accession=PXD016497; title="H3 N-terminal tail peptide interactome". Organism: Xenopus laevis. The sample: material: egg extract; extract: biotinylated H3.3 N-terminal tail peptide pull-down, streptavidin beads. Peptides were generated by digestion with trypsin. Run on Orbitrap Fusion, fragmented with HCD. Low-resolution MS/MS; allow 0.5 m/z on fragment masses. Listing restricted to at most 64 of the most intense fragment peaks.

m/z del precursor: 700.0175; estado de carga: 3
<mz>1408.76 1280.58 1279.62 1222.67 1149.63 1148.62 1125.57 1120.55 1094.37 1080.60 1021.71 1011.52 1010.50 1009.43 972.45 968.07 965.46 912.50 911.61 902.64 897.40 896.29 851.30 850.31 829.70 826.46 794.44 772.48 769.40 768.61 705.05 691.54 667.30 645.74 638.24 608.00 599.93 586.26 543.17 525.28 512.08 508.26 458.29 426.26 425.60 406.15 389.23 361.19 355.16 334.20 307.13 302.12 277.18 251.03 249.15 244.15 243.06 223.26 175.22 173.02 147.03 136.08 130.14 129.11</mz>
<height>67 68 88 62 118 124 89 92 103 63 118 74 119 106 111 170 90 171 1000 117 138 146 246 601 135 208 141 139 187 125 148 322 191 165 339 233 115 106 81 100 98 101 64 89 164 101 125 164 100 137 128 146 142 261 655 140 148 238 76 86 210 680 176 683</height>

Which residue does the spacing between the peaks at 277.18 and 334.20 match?
A residue mass of 57.02, that of glycine (G), matches the observed gap of 57.02.

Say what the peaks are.
y_15 2+ at 911.61, Imm-Y at 136.08, a_2 at 249.15, y_6 at 850.31, y_4 at 638.24, y_6 iso1 at 851.30, y_13 2+ at 826.46, y_16 2+ at 968.07, y_16 3+ at 645.74, y_11 2+ at 705.05, b_2 at 277.18, b_3 at 334.20, y_15-H2O 2+ at 902.64, b_10 at 1120.55, y_8 at 1125.57, y_10 at 1279.62, y_10 iso1 at 1280.58, y_11 at 1408.76, y_9 at 1222.67

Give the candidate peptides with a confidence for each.
YLGLDKEGPFKPDHYRY
Confidence in the match: near certain
Not ruled out: none

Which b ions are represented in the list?
b2, b3 and b10.

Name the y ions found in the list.
y4, y6, y8, y9, y10, y11, y13, y15 and y16.

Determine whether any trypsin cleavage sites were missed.
2 missed, following K6 and R16.